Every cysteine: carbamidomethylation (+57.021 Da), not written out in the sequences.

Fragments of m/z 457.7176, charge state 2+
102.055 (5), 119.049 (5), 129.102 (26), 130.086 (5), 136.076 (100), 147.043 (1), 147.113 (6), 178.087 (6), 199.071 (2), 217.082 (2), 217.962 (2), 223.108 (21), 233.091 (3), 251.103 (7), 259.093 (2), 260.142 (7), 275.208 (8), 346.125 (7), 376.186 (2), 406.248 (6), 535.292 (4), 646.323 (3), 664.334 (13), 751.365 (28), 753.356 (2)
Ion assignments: 147.113 = y1; 275.208 = y2; 406.248 = y3; 535.292 = y4; 664.334 = y5; 751.365 = y6; 376.186 = y6++; 251.103 = b2; 129.102 = y1-H2O; 130.086 = y1-NH3; 646.323 = y5-H2O; 233.091 = b2-H2O; 223.108 = a2; 199.071 = SE-H2O internal; 217.082 = SE internal; 259.093 = EE internal; 260.142 = MK internal; 346.125 = SEE internal; 102.055 = immonium E; 136.076 = immonium Y
Best match: YSEEMKK (99%)
Modifications: none
Molecular formula: C39H63N9O14S
Calculated mass: 913.4215 Da
Backbone bonds with an ion: 6 of 6
Protein: Transcriptional activator protein Pur-alpha (Pura, P42669)
Location: 273-279
Protein's organism: Mus musculus
Order not fixed by the main ion series: none

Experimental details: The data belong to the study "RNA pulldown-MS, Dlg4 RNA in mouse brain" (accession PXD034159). The sample is from Mus musculus. Sample details: material: brain lysate; extract: RNA pulldown eluate (biotin elution). The protein sample was treated with trypsin for digestion. Mass spectrometer used: Q Exactive HF.